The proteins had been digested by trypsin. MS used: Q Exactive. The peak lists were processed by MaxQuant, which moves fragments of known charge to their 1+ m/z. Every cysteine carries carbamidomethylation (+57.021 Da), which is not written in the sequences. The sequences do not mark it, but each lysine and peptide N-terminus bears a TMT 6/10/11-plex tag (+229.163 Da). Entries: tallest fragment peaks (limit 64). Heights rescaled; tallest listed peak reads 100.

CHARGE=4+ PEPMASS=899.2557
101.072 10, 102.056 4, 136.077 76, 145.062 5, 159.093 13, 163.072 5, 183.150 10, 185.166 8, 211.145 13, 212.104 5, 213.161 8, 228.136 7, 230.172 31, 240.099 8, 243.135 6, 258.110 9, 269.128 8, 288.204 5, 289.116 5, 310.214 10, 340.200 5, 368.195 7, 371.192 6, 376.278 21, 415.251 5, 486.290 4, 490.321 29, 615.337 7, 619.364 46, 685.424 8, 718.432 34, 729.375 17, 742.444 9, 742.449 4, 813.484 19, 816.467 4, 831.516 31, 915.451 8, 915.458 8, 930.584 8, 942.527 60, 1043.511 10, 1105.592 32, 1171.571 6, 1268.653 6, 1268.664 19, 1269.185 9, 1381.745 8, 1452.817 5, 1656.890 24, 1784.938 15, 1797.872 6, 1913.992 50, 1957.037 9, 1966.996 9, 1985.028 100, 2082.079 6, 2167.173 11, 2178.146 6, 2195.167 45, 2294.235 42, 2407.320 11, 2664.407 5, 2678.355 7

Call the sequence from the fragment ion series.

Precursor record: m/z 899.2557 | charge 4+ | neutral mass 3592.994 Da.

y series read C-terminus first; origin at water plus a proton (19.018):
y1 376.278: +357.260 = K(+229.16)
y2 490.321: +114.043 = N
y3 619.364: +129.043 = E
y4 718.432: +99.068 = V
y5 831.516: +113.084 = L/I
y6 930.584: +99.068 = V
Step from the last y ion to MH+: 2663.42 = an open gap

b series, reading in from the N-terminus, initial value a proton (1.007):
b2 415.251: +414.244 = a mass that would fit A + N, or G + Q, after taking off the terminal +229.16
b3 486.290: +71.039 = A
b4 615.337: +129.047 = E
b5 729.375: +114.038 = N
b6 915.451: +186.076 = W
b7 1043.511: +128.060 = Q
b8 1171.571: +128.060 = Q
b(n) 1656.890: +485.319 = a mass that would fit K(+229.16) + Q
b(n) 1784.938: +128.048 = Q
b(n) 1913.992: +129.054 = E
b(n) 1985.028: +71.036 = A
b(n) 2082.079: +97.051 = P
b(n) 2195.167: +113.088 = L/I
b(n) 2294.235: +99.068 = V
b(n) 2407.320: +113.085 = L/I
b(n) 2664.407: +257.087 = a mass that would fit C(+57.02) + P, or E + Q

From these steps alone: (414.244 Da)AENWQQ(485.319 Da)QEAPLVL(257.087 Da)VLVENK. I and L are not distinguished.

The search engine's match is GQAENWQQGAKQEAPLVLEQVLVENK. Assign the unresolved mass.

(tmt)-GQ weighs 414.243, for the gap of 414.244.
GAK(tmt) weighs 485.316, for the gap of 485.319.
EQ weighs 257.101, for the gap of 257.087.
Whole peptide: calculated 3592.982 Da, measured 3592.994.

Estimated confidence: 99%
Fragment annotation:
1985.028: b14
1913.992: b13
619.364: y3
2195.167: b16
2294.235: b17
718.432: y4
230.172: cleaved tag
831.516: y5
490.321: y2
1656.890: b11
376.278: y1
729.375: b5
1784.938: b12
211.145: internal PL
159.093: imm(W)
2407.320: b18
2167.173: a16
183.150: internal PL-CO
310.214: internal PLV
1043.511: b7
101.072: imm(Q)
258.110: internal QE
1957.037: a14
185.166: internal LV-CO
930.584: y6
213.161: internal LV
240.099: internal QE-H2O
915.451: b6
615.337: b4
228.136: internal QV
243.135: internal LE
371.192: internal LEQ
2082.079: b15
1171.571: b8
2178.146: b16-NH3
2664.407: b20
415.251: b2
102.056: imm(E)
486.290: b3